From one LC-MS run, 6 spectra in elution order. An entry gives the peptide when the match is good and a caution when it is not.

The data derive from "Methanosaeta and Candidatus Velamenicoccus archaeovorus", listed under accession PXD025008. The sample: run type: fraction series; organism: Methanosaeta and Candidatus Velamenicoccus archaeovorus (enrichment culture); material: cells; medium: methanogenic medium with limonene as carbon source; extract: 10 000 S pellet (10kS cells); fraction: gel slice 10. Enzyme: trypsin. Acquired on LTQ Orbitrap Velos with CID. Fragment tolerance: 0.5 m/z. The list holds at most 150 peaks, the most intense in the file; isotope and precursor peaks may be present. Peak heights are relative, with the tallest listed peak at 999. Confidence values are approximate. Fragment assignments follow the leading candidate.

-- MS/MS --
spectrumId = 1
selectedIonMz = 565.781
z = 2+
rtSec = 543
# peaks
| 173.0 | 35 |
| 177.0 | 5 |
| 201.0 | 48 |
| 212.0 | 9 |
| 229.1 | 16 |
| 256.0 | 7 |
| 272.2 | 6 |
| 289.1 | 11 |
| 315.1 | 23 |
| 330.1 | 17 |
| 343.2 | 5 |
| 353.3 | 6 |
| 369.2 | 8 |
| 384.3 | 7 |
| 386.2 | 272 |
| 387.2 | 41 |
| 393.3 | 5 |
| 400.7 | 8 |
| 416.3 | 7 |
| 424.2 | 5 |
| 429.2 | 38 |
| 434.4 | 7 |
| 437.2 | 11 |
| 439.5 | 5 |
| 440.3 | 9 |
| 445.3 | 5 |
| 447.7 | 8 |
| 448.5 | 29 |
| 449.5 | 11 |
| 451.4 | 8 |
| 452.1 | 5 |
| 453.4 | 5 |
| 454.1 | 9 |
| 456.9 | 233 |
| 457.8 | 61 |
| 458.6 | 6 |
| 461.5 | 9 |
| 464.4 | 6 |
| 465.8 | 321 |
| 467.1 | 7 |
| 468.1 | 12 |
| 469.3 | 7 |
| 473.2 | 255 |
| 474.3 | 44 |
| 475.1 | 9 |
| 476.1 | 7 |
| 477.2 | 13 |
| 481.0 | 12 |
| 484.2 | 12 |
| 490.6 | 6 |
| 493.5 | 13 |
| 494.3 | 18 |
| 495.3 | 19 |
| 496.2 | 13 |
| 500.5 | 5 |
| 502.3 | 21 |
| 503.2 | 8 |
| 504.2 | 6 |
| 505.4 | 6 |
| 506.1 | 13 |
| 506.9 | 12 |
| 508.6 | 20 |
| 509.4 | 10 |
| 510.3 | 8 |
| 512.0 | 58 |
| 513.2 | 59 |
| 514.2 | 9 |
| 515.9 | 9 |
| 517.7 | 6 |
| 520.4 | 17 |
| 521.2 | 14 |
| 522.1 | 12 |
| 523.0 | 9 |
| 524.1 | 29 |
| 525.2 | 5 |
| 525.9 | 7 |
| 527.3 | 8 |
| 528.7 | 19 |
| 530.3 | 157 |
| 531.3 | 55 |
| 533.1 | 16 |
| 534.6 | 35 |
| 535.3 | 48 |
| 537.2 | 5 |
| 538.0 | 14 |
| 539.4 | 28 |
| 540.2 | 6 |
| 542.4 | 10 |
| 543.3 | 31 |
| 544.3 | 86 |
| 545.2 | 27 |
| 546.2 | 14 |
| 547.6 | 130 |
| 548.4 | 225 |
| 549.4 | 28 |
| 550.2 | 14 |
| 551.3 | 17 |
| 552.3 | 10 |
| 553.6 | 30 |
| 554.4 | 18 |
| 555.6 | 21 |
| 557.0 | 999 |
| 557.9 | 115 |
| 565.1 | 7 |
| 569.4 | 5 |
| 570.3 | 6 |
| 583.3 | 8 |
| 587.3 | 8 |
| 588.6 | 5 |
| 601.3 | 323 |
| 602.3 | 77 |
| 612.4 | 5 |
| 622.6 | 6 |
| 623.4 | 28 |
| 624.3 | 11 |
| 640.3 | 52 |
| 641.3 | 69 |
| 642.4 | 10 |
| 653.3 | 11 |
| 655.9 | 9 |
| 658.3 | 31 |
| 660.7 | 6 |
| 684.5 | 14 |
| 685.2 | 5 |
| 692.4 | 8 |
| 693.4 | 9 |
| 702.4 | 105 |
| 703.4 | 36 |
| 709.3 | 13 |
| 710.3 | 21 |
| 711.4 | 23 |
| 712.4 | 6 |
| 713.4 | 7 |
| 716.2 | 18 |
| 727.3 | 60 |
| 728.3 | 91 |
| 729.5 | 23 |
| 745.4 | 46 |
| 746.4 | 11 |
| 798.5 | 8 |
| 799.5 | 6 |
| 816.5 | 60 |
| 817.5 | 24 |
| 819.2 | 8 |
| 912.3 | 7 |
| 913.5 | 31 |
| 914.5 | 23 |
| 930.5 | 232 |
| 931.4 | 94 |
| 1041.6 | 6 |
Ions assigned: no assignments
Best candidate: unassigned

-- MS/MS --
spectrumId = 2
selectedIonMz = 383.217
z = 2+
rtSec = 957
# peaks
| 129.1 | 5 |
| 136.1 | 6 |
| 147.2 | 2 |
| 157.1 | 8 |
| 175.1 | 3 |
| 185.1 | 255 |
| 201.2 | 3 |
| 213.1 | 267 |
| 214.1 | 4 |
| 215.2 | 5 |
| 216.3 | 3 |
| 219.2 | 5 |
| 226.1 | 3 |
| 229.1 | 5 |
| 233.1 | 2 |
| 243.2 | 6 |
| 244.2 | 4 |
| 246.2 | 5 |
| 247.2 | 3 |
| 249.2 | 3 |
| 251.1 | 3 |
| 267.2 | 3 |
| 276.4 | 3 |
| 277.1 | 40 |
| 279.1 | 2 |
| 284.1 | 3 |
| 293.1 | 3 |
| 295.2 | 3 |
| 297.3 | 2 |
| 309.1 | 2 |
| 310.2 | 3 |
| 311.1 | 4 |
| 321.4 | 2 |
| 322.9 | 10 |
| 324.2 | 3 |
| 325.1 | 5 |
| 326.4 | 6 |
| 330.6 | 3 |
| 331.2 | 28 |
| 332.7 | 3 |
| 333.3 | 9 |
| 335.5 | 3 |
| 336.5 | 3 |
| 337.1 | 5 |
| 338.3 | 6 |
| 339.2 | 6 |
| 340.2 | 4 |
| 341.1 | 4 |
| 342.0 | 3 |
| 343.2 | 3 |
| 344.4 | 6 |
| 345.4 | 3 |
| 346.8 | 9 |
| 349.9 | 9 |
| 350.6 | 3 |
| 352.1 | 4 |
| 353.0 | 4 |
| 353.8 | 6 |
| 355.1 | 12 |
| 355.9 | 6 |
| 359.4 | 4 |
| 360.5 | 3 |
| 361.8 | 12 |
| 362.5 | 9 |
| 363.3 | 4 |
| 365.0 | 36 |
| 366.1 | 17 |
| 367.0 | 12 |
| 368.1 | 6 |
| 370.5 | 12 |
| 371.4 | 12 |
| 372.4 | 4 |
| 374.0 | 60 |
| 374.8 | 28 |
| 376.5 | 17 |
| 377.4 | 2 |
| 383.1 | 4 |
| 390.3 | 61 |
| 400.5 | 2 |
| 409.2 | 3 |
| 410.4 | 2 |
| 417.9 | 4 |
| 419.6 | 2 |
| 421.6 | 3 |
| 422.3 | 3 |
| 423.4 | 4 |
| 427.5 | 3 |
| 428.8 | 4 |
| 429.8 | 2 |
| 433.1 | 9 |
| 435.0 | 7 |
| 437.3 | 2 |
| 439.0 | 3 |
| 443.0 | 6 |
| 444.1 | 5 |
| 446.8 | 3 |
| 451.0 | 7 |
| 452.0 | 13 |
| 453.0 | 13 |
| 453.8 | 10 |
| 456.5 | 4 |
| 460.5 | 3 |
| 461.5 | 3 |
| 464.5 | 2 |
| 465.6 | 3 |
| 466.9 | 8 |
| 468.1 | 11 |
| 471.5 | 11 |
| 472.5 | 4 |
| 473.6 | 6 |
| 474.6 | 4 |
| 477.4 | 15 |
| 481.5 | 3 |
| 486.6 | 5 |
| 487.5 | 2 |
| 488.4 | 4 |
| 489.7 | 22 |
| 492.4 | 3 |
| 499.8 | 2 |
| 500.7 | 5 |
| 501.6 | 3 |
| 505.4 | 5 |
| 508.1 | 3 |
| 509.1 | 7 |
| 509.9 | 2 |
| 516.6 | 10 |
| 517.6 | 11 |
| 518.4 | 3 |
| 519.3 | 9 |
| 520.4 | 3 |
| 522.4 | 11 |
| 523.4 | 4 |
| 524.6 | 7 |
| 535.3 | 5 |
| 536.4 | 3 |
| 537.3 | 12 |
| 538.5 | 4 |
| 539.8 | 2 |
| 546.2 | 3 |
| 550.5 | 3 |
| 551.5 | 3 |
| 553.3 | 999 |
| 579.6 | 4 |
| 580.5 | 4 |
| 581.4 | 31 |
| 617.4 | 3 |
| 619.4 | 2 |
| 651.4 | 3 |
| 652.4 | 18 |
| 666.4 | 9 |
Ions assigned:
m/z 185.1: a2
m/z 213.1: b2
m/z 277.1: y5(2+)
m/z 390.3: y4
m/z 553.3: y5
Best candidate: LVYGSAR (about even, 60%)

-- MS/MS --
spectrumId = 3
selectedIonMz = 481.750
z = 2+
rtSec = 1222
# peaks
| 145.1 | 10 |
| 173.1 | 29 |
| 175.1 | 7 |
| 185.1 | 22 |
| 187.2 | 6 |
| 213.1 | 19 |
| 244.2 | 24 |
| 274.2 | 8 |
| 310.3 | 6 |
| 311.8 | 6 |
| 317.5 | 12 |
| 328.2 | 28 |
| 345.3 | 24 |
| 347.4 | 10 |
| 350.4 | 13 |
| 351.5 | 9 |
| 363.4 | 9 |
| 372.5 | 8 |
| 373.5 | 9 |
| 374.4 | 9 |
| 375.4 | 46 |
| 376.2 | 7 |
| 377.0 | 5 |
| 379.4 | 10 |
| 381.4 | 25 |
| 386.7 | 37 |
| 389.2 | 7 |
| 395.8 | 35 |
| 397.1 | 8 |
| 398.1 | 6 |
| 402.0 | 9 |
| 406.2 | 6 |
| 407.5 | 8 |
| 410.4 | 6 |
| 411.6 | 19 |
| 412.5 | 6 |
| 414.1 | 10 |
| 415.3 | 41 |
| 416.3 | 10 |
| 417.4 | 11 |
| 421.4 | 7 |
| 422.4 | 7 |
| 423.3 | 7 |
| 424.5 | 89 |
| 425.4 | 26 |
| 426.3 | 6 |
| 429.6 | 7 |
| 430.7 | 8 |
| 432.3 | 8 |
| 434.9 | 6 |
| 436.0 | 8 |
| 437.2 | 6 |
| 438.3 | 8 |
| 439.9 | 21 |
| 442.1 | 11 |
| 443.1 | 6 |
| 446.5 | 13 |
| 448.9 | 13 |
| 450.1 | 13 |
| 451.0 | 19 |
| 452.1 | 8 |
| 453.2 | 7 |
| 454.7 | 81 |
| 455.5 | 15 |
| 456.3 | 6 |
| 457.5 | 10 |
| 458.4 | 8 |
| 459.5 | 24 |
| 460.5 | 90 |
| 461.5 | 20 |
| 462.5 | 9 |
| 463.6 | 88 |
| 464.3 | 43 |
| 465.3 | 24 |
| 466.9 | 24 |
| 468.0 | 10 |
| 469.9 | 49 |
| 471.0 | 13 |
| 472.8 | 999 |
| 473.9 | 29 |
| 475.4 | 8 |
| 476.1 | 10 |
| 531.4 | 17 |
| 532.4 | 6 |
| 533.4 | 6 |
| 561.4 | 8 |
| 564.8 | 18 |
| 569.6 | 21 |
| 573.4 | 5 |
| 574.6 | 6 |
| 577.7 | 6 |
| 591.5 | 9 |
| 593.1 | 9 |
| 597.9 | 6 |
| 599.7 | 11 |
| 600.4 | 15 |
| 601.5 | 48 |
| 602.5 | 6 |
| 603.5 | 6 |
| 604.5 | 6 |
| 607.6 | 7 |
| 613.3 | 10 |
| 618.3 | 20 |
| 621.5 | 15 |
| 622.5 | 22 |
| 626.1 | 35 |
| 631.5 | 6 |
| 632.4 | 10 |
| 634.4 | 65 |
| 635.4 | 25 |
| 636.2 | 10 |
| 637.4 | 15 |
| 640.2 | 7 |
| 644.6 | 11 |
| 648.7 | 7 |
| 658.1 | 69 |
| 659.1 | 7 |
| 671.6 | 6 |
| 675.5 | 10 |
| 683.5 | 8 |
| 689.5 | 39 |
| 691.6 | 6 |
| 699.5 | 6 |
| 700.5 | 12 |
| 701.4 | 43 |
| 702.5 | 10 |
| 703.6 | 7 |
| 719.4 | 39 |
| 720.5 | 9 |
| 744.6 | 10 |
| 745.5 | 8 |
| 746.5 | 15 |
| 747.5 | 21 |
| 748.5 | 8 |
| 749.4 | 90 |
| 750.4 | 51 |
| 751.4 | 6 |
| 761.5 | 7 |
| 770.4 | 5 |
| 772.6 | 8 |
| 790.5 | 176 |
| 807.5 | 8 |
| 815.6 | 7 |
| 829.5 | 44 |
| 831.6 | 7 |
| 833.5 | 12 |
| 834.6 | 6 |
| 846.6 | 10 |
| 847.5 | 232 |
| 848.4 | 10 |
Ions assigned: no assignments
Best candidate: none found

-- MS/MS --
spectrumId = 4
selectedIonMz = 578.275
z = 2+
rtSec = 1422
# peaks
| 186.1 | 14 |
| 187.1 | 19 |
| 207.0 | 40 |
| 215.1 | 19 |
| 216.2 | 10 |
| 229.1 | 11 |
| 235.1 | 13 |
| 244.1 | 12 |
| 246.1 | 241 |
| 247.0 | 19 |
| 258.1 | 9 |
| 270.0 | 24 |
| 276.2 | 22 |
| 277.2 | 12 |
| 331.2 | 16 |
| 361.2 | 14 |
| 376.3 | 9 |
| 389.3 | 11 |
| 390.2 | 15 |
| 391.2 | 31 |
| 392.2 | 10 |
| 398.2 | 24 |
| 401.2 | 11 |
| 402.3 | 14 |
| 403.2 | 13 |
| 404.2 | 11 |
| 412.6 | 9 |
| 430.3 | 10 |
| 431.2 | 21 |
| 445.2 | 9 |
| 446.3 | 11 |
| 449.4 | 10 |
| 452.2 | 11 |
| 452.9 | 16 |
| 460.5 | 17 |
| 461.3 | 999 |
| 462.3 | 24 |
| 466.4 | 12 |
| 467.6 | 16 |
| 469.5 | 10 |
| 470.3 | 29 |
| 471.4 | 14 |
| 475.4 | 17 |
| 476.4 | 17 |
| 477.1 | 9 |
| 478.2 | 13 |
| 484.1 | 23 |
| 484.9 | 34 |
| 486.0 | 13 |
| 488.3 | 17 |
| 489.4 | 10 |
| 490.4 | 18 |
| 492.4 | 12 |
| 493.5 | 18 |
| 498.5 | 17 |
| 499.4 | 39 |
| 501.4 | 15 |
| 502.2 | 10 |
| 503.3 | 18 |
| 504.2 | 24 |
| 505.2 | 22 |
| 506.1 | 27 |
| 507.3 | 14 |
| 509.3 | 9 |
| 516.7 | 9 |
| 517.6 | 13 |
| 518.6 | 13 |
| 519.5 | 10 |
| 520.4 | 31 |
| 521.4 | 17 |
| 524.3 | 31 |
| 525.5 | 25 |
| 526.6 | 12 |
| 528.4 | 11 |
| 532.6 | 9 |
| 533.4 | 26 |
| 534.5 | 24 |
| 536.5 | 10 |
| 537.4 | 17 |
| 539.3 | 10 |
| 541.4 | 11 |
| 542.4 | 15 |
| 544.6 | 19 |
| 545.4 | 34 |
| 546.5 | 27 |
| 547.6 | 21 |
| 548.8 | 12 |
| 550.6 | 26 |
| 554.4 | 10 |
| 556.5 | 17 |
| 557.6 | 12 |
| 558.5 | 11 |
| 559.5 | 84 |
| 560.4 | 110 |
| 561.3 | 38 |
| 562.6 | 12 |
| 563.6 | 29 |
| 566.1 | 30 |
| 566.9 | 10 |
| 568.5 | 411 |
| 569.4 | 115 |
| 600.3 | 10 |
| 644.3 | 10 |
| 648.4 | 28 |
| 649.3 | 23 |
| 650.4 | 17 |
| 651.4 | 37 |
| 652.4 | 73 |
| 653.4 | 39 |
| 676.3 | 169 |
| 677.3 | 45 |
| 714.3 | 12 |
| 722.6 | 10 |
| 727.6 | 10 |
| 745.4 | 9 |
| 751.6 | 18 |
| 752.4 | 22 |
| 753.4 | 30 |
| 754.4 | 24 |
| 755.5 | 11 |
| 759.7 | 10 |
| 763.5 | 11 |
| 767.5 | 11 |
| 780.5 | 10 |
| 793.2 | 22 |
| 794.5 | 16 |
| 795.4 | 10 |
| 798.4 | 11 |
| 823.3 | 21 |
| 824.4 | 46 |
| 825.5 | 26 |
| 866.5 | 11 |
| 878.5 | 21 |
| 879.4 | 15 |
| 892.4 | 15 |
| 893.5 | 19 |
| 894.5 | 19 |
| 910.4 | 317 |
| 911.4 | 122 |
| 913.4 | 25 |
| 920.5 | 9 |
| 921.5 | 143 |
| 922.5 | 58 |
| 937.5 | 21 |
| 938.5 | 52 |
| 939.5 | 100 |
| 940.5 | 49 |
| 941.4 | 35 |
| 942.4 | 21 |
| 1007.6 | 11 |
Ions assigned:
m/z 246.1: y2
m/z 461.3: y8(2+)
m/z 504.2: b5
m/z 524.3: y4
m/z 652.4: y5
m/z 653.4: y5 13C
m/z 824.4: y7
m/z 825.5: y7 13C
m/z 910.4: b8
m/z 911.4: b8 13C
m/z 921.5: y8
m/z 922.5: y8 13C
Best candidate: SFPGDKYDAR (highly likely, 90%)
Matched intensity: 39%

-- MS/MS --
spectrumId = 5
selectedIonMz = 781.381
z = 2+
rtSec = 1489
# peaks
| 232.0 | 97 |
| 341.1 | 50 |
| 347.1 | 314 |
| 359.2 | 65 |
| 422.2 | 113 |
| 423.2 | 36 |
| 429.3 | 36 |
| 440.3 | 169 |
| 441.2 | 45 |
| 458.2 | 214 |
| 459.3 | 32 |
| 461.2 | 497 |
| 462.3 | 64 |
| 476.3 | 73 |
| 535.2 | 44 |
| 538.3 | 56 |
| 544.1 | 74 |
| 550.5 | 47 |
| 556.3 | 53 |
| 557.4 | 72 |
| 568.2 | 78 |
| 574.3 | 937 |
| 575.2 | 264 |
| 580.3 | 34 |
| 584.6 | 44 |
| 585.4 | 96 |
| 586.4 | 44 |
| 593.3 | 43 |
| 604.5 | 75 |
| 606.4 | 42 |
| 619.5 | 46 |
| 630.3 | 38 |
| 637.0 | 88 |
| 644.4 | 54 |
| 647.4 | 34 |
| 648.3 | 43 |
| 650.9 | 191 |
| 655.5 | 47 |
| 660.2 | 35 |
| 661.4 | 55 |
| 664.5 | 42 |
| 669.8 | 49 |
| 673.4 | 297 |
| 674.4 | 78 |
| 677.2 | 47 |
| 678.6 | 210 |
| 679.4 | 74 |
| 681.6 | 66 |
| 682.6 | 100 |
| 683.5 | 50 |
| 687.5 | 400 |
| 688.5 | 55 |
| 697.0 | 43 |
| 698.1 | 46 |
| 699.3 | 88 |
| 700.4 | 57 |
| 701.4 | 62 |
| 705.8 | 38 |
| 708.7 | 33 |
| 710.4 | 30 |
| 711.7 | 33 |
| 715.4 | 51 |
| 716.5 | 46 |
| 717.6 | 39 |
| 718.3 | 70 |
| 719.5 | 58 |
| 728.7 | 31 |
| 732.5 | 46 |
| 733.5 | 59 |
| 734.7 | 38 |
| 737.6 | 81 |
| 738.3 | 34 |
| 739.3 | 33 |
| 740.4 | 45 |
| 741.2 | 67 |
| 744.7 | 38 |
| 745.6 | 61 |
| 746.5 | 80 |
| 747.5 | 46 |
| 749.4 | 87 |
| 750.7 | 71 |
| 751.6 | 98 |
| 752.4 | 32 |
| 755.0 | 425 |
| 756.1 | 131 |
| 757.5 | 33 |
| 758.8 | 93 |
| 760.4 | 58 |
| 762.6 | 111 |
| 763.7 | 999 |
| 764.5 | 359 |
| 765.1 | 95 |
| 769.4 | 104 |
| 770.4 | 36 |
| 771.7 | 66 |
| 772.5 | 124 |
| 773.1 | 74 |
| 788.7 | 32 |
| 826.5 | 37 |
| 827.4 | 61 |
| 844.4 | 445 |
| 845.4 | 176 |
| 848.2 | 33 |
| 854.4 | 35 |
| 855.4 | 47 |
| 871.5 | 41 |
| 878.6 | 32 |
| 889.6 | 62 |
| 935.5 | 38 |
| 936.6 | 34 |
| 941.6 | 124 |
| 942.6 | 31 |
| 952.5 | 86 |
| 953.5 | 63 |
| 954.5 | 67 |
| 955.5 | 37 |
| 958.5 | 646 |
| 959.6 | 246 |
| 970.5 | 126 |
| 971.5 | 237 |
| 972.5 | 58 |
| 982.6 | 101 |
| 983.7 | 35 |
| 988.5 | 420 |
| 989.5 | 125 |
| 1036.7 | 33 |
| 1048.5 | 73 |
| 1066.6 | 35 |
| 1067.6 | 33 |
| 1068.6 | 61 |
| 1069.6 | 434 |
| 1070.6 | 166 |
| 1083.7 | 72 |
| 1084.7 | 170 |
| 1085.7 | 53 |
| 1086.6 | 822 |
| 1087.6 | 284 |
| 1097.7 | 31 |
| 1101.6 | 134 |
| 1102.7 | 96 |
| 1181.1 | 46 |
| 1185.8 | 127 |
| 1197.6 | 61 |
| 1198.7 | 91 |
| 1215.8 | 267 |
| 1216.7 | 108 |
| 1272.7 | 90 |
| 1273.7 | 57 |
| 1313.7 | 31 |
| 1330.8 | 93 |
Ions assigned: no assignments
Best candidate: unassigned

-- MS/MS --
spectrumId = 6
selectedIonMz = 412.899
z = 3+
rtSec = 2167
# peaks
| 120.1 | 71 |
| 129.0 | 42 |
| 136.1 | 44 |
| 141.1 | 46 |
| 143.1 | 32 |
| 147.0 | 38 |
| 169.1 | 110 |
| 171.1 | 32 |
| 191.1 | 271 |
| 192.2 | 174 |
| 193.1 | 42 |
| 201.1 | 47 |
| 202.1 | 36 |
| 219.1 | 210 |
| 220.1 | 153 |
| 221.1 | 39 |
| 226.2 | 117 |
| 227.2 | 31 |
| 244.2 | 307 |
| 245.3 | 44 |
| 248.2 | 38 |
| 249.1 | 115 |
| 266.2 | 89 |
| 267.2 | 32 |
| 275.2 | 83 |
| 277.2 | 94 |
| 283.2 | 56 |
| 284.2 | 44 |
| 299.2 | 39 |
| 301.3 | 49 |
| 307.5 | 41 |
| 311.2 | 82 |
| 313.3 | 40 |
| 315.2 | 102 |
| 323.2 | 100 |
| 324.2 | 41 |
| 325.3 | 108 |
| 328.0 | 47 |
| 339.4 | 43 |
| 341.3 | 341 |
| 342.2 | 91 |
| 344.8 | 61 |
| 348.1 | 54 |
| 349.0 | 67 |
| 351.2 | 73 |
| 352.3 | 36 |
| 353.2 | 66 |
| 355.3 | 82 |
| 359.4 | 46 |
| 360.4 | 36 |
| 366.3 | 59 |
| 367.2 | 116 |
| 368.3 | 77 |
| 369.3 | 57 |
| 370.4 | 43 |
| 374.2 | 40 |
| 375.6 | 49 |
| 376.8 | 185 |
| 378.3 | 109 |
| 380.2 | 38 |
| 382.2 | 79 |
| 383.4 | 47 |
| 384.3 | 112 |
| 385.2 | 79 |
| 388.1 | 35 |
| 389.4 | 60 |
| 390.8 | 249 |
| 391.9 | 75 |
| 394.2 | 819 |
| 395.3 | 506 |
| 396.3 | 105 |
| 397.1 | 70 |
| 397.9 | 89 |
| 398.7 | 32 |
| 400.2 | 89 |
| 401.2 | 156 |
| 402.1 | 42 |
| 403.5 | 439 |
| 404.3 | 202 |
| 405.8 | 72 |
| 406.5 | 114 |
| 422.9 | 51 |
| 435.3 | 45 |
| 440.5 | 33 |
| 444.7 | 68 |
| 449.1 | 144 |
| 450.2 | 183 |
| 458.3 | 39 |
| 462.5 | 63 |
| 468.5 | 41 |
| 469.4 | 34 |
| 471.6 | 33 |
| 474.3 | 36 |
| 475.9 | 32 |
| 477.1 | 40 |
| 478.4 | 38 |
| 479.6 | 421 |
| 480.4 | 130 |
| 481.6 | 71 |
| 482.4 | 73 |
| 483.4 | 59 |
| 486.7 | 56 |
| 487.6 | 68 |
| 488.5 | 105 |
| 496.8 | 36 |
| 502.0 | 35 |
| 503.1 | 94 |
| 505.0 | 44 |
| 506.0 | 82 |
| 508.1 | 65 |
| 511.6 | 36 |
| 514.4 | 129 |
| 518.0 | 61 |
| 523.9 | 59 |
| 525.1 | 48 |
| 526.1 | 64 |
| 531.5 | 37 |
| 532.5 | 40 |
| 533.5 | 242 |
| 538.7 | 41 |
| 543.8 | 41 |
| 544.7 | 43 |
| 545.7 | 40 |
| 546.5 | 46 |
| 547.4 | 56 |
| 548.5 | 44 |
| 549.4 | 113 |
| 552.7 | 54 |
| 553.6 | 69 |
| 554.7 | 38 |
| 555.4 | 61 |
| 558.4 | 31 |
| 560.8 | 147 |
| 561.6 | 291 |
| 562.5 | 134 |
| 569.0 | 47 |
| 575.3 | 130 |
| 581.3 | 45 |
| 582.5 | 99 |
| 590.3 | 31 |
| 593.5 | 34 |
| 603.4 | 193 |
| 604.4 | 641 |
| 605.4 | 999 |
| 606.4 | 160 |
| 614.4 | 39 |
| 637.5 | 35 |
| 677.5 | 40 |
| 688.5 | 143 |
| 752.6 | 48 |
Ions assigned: no assignments
Best candidate: unknown